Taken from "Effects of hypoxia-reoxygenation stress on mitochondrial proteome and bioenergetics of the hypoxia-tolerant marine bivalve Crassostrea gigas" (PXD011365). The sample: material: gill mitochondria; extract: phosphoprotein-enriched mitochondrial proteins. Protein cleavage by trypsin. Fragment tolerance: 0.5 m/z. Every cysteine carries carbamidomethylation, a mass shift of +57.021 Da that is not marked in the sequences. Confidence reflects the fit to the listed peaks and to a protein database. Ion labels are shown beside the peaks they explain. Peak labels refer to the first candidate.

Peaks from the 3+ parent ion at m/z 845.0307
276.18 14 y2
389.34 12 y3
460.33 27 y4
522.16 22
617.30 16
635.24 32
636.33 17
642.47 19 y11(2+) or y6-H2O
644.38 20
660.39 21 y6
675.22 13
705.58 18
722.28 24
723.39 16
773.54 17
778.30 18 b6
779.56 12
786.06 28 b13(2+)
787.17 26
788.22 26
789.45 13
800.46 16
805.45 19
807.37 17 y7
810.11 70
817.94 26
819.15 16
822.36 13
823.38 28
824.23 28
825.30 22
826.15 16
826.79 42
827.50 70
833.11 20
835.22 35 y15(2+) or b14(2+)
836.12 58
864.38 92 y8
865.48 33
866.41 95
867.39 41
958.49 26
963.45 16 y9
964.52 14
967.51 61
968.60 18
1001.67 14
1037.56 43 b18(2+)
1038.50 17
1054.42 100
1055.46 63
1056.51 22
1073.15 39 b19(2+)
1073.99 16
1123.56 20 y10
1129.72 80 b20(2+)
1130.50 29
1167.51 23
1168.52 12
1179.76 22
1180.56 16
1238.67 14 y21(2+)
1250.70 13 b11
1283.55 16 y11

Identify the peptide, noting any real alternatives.
GFCHLYSGQEACCVGM[+15.9949]EAAITR
Probability: 99%

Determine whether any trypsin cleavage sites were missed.
Count: 0.

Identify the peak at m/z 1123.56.
The peak at m/z 1123.56 is the ion y10, which here means the last 10 residues (CVGMEAAITR), charge 1+.

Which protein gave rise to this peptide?
pyruvate dehydrogenase (acetyl-transferring) (CGI_10004181, K1QI11), residues 88 to 109; it is shared, with other genes numbering 2.

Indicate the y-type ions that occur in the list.
y2, y3, y4, y6, y7, y8, y9, y10, y11 and y21.